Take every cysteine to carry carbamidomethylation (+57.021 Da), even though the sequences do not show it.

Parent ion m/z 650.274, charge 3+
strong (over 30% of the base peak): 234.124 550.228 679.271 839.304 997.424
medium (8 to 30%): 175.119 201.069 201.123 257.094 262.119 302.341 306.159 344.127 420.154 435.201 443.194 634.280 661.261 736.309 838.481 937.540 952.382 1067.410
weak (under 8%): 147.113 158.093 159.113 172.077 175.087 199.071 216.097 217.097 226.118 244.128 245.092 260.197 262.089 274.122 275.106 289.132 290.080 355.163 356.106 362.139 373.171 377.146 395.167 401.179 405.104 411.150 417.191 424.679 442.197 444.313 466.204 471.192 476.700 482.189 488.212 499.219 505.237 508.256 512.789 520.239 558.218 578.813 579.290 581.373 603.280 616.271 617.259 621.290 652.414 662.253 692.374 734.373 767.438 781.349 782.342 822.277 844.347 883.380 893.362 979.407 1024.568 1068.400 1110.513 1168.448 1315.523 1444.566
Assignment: NFDKEFTDICEDEMR
Posterior probability: 99%
Modifications: only the fixed ones
Explained intensity: 67%
Measured neutral mass: 1947.800 Da
Residues the ladder does not order: N1-F2
Assignments: y1 (175.119), y2 (306.159), y3 (435.201), y4 (550.228), y5 (679.271), y6 (839.304), y6++ (420.154), y7 (952.382), y7++ (476.700), y8 (1067.410), y9 (1168.448), y10 (1315.523), y11 (1444.566), y13++ (844.347), b2 (262.119), b3 (377.146), b4 (505.237), b5 (634.280), b6 (781.349), b8 (997.424), b8++ (499.219), b9 (1110.513), y1-NH3 (158.093), y2-NH3 (289.132), y3-H2O (417.191), y5-H2O (661.261), y5-NH3 (662.253), y6-NH3 (822.277), y6-H2O++ (411.150), b2-NH3 (245.092), b4-NH3 (488.212), b5-H2O (616.271), b5-NH3 (617.259), b8-H2O (979.407), a2 (234.124), internal DK (244.128), internal IC (274.122), internal CE (290.080), internal DKE-H2O (355.163), internal DKE (373.171), internal CED (405.104), internal FDKE (520.239)

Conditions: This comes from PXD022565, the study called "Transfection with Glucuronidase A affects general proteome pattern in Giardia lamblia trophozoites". Sample: Giardia duodenalis assemblage B. Experimental condition: strain: WBC6; material: trophozoites; genotype: wild type (untransfected); medium: modified TYI-S-33. Peptides were produced with trypsin as the protease. The measurements used Q Exactive HF as the mass spectrometer and HCD for fragmentation.